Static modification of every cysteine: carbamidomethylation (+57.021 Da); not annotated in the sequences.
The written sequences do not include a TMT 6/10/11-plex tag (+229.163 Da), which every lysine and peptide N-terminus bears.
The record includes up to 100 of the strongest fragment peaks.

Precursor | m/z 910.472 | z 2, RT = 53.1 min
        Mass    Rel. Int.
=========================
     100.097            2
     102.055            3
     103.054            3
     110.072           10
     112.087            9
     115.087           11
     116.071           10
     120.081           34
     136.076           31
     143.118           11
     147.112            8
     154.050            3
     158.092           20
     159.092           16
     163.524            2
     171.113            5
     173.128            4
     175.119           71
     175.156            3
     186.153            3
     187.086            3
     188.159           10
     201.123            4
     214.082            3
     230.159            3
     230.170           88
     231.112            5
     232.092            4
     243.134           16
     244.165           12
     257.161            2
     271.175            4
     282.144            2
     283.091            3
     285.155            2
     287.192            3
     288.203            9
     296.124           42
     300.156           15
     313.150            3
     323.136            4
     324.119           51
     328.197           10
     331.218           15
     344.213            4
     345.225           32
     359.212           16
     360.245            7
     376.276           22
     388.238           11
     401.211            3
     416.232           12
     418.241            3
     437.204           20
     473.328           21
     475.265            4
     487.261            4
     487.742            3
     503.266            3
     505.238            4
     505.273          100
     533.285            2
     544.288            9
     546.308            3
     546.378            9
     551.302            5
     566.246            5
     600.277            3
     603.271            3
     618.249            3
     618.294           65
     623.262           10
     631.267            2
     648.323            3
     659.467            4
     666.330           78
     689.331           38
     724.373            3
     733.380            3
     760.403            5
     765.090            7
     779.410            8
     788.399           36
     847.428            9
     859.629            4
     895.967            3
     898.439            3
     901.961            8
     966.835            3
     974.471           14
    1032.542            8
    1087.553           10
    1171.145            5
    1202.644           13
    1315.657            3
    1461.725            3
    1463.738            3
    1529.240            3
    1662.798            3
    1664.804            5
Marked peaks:
175.119  y(1)
418.241  y(4)
505.273  y(5)
733.380  y(7)
1032.542  y(9)
1202.644  y(11)
1461.725  y(14)
359.212  b(1)
416.232  b(2)
503.266  b(3)
618.294  b(4)
689.331  b(5)
788.399  b(6)
974.471  b(7)
1087.553  b(8)
1315.657  b(10)
158.092  y(1)-NH3
257.161  y(2)-NH3
401.211  y(4)-NH3
487.261  y(5)-H2O
603.271  y(6)-NH3
600.277  b(4)-H2O
331.218  a(1)
388.238  a(2)
475.265  a(3)
760.403  a(6)
901.961  prec-NH3++
214.082  int(SGS-H2O)
232.092  int(SGS)
102.055  imm. E
112.087  imm. R-NH3
159.092  imm. W
230.170  intact tag
Match: EGSDAVWLLDSGSVR [99%]
Molecular formula: C76[13C]4H127N20[15N]O27; Theoretical neutral mass: 1818.9315 Da; Share of listed intensity explained: 48%; Cleavages seen: 11 of 14; Source protein: Sulfhydryl oxidase 2 (Qsox2, Q3TMX7); Location: 52-66; Species: Mus musculus; Neutral mass: 1818.929 Da; Stretches of unproven order: L9-D10, G12-V14

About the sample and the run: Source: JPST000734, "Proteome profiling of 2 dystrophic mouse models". Source organism: Mus musculus. Recorded for this sample: strain: C57BL/6 background; material: tibialis anterior muscle; health: mixed: healthy and Duchenne muscular dystrophy models; multiplexed genotypes: wild type, mdx, mdx52 (3 mice each); fraction: IEF fraction 10. Protein cleavage by trypsin. Which instrument and fragmentation? Q Exactive and HCD.